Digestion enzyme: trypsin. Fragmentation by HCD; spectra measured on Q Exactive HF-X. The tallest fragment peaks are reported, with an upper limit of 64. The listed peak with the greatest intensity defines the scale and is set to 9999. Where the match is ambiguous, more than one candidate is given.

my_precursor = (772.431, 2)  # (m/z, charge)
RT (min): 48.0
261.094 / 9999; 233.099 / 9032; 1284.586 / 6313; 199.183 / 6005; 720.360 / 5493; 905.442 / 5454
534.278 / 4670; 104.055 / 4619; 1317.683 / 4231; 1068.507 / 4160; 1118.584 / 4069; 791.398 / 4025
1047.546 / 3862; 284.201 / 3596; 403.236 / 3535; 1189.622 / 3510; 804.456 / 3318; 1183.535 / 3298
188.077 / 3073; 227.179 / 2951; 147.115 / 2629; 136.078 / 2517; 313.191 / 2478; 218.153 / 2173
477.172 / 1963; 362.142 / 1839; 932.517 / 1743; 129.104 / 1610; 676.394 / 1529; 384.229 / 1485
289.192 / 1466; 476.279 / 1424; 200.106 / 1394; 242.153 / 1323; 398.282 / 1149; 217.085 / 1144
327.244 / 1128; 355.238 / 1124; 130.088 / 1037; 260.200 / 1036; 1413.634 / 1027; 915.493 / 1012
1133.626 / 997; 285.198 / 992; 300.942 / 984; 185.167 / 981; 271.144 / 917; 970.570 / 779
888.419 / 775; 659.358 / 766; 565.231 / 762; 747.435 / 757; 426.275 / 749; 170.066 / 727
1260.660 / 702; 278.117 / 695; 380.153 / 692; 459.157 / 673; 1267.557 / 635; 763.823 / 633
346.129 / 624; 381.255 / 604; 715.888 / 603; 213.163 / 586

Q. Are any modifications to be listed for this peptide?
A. Modifications to report: none.

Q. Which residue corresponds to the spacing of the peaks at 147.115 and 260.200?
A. Measured gap 113.085 versus residue mass 113.084: a match to leucine or isoleucine (L/I).

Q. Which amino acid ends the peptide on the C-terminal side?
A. Residue: lysine (K).

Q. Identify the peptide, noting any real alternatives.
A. ILGAAADQGASLSEIK - 0.99

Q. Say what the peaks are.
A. 147.12 y1 +K, 260.20 y2 +I, 476.28 y4 +SE, 676.39 y6 +SL, 747.44 y7 +A, 804.46 y8 +G, 932.52 y9 +Q, 1047.55 y10 +D, 1118.58 y11 +A, 1189.62 y12 +A, 1260.66 y13 +A, 1317.68 y14 +G, 715.89 y15^2 +L, 227.18 b2 +IL, 284.20 b3 +G, 355.24 b4 +A, 426.28 b5 +A, 129.10 y1-18, 130.09 y1-17, 915.49 y9-17, 199.18 a2, 327.24 a4, 398.28 a5, 200.11 internal GAA, 242.15 internal LGA, 271.14 internal GAAA, 313.19 internal LGAA
Likely also present: METDYNAWMNAAK, charge 2, m/z 772.84; its peaks: 218.15 y2, 261.09 b2, 289.19 y3, 362.14 b3, 403.24 y4, 477.17 b4, 534.28 y5, 720.36 y6, 791.40 y7, 905.44 y8, 1068.51 y9, 1183.54 y10, 1284.59 y11, 1413.63 y12